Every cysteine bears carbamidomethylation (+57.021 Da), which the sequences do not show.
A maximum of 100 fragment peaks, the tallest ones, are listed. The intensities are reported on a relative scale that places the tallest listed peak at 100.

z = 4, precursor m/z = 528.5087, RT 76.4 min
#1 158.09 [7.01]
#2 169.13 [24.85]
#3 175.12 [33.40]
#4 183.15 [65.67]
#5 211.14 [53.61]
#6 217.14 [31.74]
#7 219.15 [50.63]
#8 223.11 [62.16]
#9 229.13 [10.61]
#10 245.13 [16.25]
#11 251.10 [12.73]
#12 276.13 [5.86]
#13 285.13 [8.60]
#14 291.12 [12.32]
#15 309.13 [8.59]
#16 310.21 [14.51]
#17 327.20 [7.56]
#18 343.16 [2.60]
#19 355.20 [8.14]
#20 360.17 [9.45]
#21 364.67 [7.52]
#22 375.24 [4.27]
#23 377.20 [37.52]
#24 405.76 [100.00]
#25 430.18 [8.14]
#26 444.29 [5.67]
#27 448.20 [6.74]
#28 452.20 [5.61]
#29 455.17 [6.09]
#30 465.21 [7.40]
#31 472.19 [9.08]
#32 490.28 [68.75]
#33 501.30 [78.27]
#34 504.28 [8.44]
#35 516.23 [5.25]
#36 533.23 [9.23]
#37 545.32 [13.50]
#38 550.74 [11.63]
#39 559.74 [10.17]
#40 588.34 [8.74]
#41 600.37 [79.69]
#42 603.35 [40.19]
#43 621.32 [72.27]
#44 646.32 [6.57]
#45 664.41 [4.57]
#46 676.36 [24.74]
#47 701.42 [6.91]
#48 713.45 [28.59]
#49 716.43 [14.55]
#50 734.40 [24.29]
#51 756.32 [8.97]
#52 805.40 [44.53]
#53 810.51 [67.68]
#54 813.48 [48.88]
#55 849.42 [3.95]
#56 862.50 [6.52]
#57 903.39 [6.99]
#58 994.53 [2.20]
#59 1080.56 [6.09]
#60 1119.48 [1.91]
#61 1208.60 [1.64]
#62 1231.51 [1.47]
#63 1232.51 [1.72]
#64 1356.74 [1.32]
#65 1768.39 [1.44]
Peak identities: 175.12 (y1), 377.20 (y3), 490.28 (y4), 621.32 (y5), 734.40 (y6), 862.50 (y7), 1080.56 (y9), 309.13 (b3), 472.19 (b4), 756.32 (b6), 903.39 (b7), 452.20 (b7(2+)), 516.23 (b8(2+)), 559.74 (b9(2+)), 158.09 (y1-NH3), 229.13 (y2-NH3), 360.17 (y3-NH3), 291.12 (b3-H2O), 455.17 (b4-NH3), 550.74 (b9-H2O(2+)), 1231.51 (b10-H2O), 448.20 (internal HYF), 1232.51 (b10-H2O iso1)
Interpretation: GNHYFHFQSMKIMLMAR
Estimated confidence: secure, 99%
PTMs: none
Molecular formula: C95H143N27O22S3
Calculated monoisotopic mass: 2110.0063 Da
Mass error: -0.3 ppm
Bond coverage: 12 of 16
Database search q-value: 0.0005
Organism: Salmo salar
Order not shown by the fragments: G1-H3, F5-H6, M15-A16
Probable second peptide in the scan: LMPIVETVR, 2+, precursor 529.31. Ions: 245.13 (b2), 375.24 (y3), 504.28 (y4), 603.35 (y5), 716.43 (y6), 813.48 (y7)

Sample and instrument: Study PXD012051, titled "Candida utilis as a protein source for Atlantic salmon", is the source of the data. Organism: Salmo salar. The peptides come from proteins digested with trypsin. Data acquired on Q Exactive.